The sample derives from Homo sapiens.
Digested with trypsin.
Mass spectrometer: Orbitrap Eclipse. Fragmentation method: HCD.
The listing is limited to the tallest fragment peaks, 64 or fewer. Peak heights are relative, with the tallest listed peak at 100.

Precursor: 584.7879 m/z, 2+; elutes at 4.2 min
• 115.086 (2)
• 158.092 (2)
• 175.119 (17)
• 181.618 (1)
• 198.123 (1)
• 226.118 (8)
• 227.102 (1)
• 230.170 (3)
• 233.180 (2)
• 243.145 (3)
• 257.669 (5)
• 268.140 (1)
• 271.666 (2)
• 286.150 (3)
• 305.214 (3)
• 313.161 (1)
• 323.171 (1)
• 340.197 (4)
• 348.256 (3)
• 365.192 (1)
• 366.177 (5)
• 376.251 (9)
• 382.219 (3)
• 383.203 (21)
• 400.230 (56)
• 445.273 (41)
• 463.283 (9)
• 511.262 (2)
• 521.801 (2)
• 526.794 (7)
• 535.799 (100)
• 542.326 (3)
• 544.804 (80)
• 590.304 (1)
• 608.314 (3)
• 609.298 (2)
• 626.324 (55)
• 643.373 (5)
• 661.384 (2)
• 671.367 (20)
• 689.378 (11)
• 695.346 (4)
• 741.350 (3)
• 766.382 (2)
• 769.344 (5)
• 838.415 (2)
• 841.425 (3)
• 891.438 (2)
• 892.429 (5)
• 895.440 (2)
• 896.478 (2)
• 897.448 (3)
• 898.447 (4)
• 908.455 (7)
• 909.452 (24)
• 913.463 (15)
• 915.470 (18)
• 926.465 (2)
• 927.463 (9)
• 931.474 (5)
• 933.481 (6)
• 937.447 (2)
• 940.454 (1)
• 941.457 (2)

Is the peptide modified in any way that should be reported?
Yes, list a TMTpro tag on the N-terminus and phosphorylation on S2.

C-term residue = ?
R (arginine).

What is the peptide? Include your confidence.
- (+304.21)-AS(+79.97)PEPQR (0.99)

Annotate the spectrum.
158.09: y1-NH3; 175.12: y1; 198.12: PQ-CO internal; 226.12: PQ internal; 227.10: PE internal; 286.15: y2-NH3; 305.21: tag ion; 348.26: a1; 376.25: b1; 382.22: y3-H2O; 383.20: y3-NH3; 400.23: y3; 445.27: b2-H3PO4; 511.26: y4-H2O; 535.80: precursor-H3PO4^2; 542.33: b3-H3PO4; 608.31: y5-H2O; 609.30: y5-NH3; 626.32: y5; 671.37: b4-H3PO4; 695.35: y6-H3PO4; 741.35: a4; 769.34: b4; 896.48: b6-H3PO4